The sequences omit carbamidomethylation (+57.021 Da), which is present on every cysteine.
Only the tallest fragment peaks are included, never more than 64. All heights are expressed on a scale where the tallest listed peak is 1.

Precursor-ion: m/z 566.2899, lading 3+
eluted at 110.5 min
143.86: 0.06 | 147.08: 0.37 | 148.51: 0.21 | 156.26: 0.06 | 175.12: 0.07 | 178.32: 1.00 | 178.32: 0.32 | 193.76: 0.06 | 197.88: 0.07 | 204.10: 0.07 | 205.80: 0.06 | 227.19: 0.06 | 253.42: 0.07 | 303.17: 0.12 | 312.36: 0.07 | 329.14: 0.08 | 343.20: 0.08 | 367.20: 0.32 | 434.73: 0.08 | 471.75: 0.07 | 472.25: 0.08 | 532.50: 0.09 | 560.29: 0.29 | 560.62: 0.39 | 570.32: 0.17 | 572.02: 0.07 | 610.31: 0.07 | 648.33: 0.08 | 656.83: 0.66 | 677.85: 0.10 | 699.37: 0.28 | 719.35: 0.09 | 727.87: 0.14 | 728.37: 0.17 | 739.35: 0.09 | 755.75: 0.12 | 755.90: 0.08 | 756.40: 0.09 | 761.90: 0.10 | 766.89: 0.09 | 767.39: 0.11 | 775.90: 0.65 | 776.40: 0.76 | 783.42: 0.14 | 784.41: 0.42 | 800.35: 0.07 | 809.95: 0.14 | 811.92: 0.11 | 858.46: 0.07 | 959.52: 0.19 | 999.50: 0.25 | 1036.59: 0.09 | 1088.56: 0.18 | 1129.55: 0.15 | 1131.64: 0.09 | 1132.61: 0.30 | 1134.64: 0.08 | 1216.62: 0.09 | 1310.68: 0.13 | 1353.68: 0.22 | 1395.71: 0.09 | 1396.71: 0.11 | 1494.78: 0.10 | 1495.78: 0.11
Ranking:
- EGVVPAEFIEQHTLQ (0.75)
- EGVVPAEFLEQHTLQ (0.25)
Peak assignments, assuming the first: 147.08 -> y1 | 204.10 -> c2 | 303.17 -> c3 | 343.20 -> y3-18 | 367.20 -> b4-18 | 434.73 -> y7(2+) | 560.29 -> parent-18(3+) | 560.62 -> parent-17(3+) | 570.32 -> c6 | 610.31 -> z5 | 656.83 -> y11(2+) | 699.37 -> c7 | 719.35 -> b13(2+) | 727.87 -> c13(2+) | 728.37 -> c13(2+)+i | 739.35 -> z6 | 755.90 -> y13(2+) | 756.40 -> y13(2+)+i | 766.89 -> b14-18(2+) | 767.39 -> b14-18(2+)+i | 775.90 -> b14(2+) | 776.40 -> z14(2+) | 784.41 -> y14(2+) | 959.52 -> c9 | 999.50 -> z8 | 1088.56 -> c10 | 1129.55 -> z9+1 | 1216.62 -> c11 | 1353.68 -> c12 | 1395.71 -> z12 | 1396.71 -> z12+1 | 1494.78 -> z13 | 1495.78 -> z13+1

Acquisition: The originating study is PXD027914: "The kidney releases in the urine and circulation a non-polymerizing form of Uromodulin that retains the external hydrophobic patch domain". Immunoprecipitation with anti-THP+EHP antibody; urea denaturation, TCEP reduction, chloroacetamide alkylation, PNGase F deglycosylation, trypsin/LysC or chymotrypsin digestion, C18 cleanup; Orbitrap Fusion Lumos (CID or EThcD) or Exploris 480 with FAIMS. Experimental condition: organism: Homo sapiens; method: Orbitrap Fusion Lumos, trypsin digest, EThcD. Digestion protease: trypsin. The peptide ions were fragmented by EThcD.